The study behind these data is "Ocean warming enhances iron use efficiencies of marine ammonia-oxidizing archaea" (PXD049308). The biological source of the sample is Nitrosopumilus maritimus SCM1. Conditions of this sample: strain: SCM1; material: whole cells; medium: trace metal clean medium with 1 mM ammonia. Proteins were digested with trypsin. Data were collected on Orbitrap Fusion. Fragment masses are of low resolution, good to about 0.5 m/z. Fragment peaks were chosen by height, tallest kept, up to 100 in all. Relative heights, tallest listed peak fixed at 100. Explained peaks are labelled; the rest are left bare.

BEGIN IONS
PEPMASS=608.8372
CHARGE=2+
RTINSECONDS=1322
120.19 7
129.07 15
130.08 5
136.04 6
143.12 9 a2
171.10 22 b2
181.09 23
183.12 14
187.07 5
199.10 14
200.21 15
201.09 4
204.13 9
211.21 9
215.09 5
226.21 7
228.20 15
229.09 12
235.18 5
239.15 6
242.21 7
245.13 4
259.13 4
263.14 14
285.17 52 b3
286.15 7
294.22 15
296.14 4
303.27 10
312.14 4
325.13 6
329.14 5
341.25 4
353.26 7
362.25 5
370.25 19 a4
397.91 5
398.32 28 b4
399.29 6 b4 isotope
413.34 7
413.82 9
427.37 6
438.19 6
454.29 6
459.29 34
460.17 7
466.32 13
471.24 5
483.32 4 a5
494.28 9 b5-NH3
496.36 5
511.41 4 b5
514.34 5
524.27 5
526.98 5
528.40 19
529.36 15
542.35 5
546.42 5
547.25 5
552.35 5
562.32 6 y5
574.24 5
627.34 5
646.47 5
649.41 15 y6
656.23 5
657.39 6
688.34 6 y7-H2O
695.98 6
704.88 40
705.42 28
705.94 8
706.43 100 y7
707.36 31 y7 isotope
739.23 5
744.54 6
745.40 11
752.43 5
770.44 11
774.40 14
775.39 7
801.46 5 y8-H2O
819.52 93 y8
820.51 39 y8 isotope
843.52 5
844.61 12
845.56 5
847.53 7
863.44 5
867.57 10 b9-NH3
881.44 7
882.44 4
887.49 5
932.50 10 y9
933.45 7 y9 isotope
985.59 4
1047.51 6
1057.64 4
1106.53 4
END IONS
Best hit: GLNILGSTQGTR (prob. 0.99)
Chemical formula: C50H89N17O18; Precursor error: +2.2 ppm; Share of listed intensity explained: 41%; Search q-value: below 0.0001; Observed mass: 1215.660 Da; Residues whose order the peaks leave open: G1-L2, T8-R12